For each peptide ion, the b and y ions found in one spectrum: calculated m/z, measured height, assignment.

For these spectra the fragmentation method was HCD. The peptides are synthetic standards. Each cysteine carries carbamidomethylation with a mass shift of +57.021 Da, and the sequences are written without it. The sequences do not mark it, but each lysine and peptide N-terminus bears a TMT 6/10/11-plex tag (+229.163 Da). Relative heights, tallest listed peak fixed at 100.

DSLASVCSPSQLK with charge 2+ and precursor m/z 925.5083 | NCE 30
345.197	72	b1
376.276	100	y1
432.229	42	b2
489.360	43	y2
545.313	64	b3
616.350	75	b4
617.418	11	y3
703.382	58	b5
801.503	80	y5
802.451	49	b6
888.535	45	y6
962.481	34	b7
1048.566	62	y7
1049.513	46	b8
1147.634	17	y8
1233.598	6	b10
1234.666	35	y9
1305.703	23	y10
1361.657	12	b11
1418.787	6	y11
1474.741	13	b12
1505.819	16	y12

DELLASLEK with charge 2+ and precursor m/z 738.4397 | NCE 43
345.197	53	b1
376.276	52	y1
474.240	100	b2
505.318	26	y2
587.324	75	b3
618.402	15	y3
700.408	57	b4
705.434	29	y4
771.445	35	b5
776.472	30	y5
858.477	27	b6
889.556	15	y6
971.561	6	b7
1002.640	5	y7
1100.604	6	b8
1131.682	5	y8

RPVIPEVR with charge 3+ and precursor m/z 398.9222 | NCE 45
175.119	99	y1
193.639	13	b1++
242.166	11	b2++
250.645	3	y4++
274.187	100	y2
291.700	24	b3++
348.242	22	b4++
386.271	13	b1
396.768	9	b5++
403.230	15	y3
461.290	4	b6++
483.324	7	b2
500.283	48	y4
582.393	12	b3
613.367	8	y5
695.477	5	b4
712.435	3	y6
809.488	10	y7

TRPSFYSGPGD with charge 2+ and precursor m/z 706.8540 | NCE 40
134.045	2	y1
191.066	5	y2
288.119	100	y3
331.218	17	b1
345.140	26	y4
409.740	11	b5++
432.173	6	y5
487.319	17	b2
491.271	11	b6++
534.787	15	b7++
563.298	34	b8++
611.825	8	b9++
640.335	10	b10++
671.404	4	b4
818.472	11	b5
926.389	9	y9
981.536	10	b6
1068.568	8	b7
1125.589	23	b8

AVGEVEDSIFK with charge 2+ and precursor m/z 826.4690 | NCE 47
301.207	100	b1
376.276	27	y1
400.276	26	b2
457.297	19	b3
523.344	16	y2
586.340	33	b4
636.428	2	y3
685.408	6	b5
723.460	5	y4
814.451	3	b6
838.487	1	y5
929.478	12	b7
1016.510	3	b8

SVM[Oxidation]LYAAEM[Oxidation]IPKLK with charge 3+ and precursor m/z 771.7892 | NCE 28
317.202	12	b1
376.276	28	y1
416.271	12	b2
472.339	100	y4++
489.360	10	y2
528.881	18	y5++
563.306	6	b3
602.399	17	y6++
666.920	4	y7++
676.390	13	b4
702.438	9	y8++
737.957	11	y9++
819.489	10	y10++
839.453	12	b5
876.031	5	y11++
910.491	13	b6
913.004	4	b12++
943.670	59	y4
949.548	4	y12++
981.528	6	b7
999.083	3	y13++
1056.755	5	y5
1110.570	7	b8
1257.606	5	b9
1370.690	4	b10

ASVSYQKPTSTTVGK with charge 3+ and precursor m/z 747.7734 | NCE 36
301.207	27	b1
376.276	14	y1
388.239	24	b2
433.297	46	y2
487.308	23	b3
510.300	3	y8++
532.366	20	y3
574.340	20	b4
611.863	100	b7++
633.413	21	y4
660.390	3	b8++
688.929	24	y9++
710.914	14	b9++
734.461	18	y5
737.403	14	b5
752.959	10	y10++
754.430	15	b10++
804.953	11	b11++
821.493	20	y6
834.490	12	y11++
855.477	16	b12++
865.462	24	b6
878.006	24	y12++
905.012	12	b13++
922.541	13	y7
927.540	9	y13++
933.522	7	b14++
971.057	23	y14++
1019.593	88	y8
1222.720	10	b7
1376.851	3	y9
1709.947	1	b12

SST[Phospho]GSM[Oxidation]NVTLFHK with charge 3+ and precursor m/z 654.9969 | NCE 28
257.171	57	y2++
317.202	7	b1
330.705	43	y3++
376.276	70	y1
387.247	17	y4++
404.234	5	b2
437.771	29	y5++
513.335	100	y2
544.327	6	y7++
617.844	5	y8++
660.403	89	y3
689.871	25	y10++
729.302	11	b5
773.487	29	y4
874.535	41	y5
876.337	7	b6
990.380	9	b7
1089.448	5	b8
1450.649	5	b11

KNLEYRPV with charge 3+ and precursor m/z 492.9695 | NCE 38
215.139	65	y2
294.218	15	b1++
351.239	23	b2++
371.240	3	y3
407.781	22	b3++
472.302	100	b4++
534.303	43	y4
553.834	34	b5++
587.428	1	b1
631.885	4	b6++
663.346	8	y5
776.430	5	y6
890.473	9	y7
943.598	2	b4
1106.661	1	b5

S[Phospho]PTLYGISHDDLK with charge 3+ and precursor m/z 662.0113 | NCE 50
376.276	100	y1
397.169	68	b1
428.740	8	y5++
489.360	66	y2
604.387	31	y3
708.353	5	b4
719.414	29	y4
856.473	4	y5
928.438	4	b6
943.505	7	y6

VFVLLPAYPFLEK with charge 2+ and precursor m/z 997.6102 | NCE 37
329.239	49	b1
376.276	64	y1
476.307	63	b2
505.318	19	y2
575.375	90	b3
618.402	18	y3
688.460	100	b4
765.471	4	y4
801.544	46	b5
862.524	58	y5
898.596	1	b6
969.633	5	b7
1025.587	10	y6
1096.624	3	y7
1132.697	2	b8
1193.677	40	y8
1306.761	6	y9
1419.845	3	y10

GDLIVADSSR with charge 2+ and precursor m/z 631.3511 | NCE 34
175.119	24	y1
262.151	3	y2
287.192	4	b1
349.183	100	y3
402.219	38	b2
464.210	4	y4
515.303	23	b3
535.247	5	y5
628.387	49	b4
634.315	11	y6
727.455	29	b5
747.400	9	y7
798.492	15	b6
860.484	30	y8
913.519	71	b7
975.511	6	y9
1000.551	8	b8

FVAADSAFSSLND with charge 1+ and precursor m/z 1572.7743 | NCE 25
377.239	10	b1
476.307	22	b2
547.344	21	b3
618.381	14	b4
733.408	100	b5
820.440	22	b6
891.477	53	b7
1038.546	72	b8
1125.578	48	b9
1212.610	24	b10
1325.694	30	b11
1439.737	39	b12